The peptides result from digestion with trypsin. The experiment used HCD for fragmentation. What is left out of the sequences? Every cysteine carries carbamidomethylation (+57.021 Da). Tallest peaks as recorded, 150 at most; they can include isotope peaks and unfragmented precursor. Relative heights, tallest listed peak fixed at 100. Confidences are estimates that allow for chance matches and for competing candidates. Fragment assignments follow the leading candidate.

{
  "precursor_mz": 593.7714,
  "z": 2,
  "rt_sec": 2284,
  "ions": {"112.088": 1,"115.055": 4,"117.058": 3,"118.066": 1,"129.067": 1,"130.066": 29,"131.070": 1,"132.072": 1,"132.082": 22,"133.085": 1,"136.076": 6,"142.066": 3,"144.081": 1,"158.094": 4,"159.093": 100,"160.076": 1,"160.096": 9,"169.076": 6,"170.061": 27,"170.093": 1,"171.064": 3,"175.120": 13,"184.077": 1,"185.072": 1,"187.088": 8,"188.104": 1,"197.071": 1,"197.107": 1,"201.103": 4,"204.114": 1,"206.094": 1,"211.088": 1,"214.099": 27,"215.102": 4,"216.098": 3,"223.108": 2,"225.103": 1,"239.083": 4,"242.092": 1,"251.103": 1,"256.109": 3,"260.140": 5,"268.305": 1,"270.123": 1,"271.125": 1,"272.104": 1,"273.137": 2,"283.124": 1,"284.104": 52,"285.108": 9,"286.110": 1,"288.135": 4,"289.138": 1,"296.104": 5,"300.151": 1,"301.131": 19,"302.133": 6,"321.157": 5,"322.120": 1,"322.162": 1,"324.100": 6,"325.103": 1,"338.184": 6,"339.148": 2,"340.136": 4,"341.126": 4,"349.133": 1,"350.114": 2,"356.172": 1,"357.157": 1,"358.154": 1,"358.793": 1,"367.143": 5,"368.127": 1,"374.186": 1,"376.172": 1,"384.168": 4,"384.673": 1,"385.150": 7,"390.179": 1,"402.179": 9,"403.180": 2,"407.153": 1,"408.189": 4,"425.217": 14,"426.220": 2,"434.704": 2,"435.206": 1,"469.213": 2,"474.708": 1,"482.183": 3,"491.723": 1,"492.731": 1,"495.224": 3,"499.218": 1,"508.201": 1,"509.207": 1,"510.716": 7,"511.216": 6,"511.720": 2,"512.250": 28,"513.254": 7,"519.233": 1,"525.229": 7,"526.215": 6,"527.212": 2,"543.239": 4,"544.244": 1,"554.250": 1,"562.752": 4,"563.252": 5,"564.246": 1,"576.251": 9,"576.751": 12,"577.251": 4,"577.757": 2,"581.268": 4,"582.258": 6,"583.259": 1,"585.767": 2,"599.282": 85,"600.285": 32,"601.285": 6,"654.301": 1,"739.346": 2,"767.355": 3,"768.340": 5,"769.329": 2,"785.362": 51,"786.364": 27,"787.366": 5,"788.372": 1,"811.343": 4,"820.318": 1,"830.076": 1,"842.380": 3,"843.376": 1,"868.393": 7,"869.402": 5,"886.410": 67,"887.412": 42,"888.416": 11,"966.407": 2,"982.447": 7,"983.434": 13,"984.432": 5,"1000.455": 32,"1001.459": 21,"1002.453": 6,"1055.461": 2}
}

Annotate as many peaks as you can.
175.120  y(1) +R
338.184  y(2) +Y
425.217  y(3) +S
512.250  y(4) +S
599.282  y(5) +S
785.362  y(6) +W
886.410  y(7) +T
1000.455  y(8) +N
301.131  b(2) +WN
402.179  b(3) +T
158.094  y(1)-NH3
321.157  y(2)-NH3
408.189  y(3)-NH3
495.224  y(4)-NH3
581.268  y(5)-H2O
582.258  y(5)-NH3
767.355  y(6)-H2O
768.340  y(6)-NH3
868.393  y(7)-H2O
434.704  y(7)-H2O(2+)
982.447  y(8)-H2O
983.434  y(8)-NH3
491.723  y(8)-H2O(2+)
283.124  b(2)-H2O
284.104  b(2)-NH3
384.168  b(3)-H2O
385.150  b(3)-NH3
273.137  a(2)
374.186  a(3)
188.104  int(NT-CO)
216.098  int(NT)
223.108  int(SY-CO)
251.103  int(SY)
260.140  int(TW-CO)
270.123  int(TW-H2O)
288.135  int(TW)
112.088  imm R-NH3
136.076  imm Y
159.093  imm W
160.096  imm W iso1
285.108  b(2)-NH3 iso1
286.110  b(2)-NH3 iso2
289.138  int(TW) iso1
302.133  b(2) iso1
322.162  y(2)-NH3 iso1
403.180  b(3) iso1
426.220  y(3) iso1
435.206  y(7)-H2O(2+) iso1
513.254  y(4) iso1
583.259  y(5)-NH3 iso1
600.285  y(5) iso1
601.285  y(5) iso2
786.364  y(6) iso1
787.366  y(6) iso2
788.372  y(6) iso3
869.402  y(7)-H2O iso1
887.412  y(7) iso1
888.416  y(7) iso2
984.432  y(8)-NH3 iso1
1001.459  y(8) iso1
1002.453  y(8) iso2

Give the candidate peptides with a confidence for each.
* WNTWSSSYR (99%)

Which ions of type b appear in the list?
b2 and b3.

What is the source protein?
Beta-crystallin B1 (CRYBB1, P53674), residues 124 to 132.

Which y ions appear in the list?
y1, y2, y3, y4, y5, y6, y7 and y8.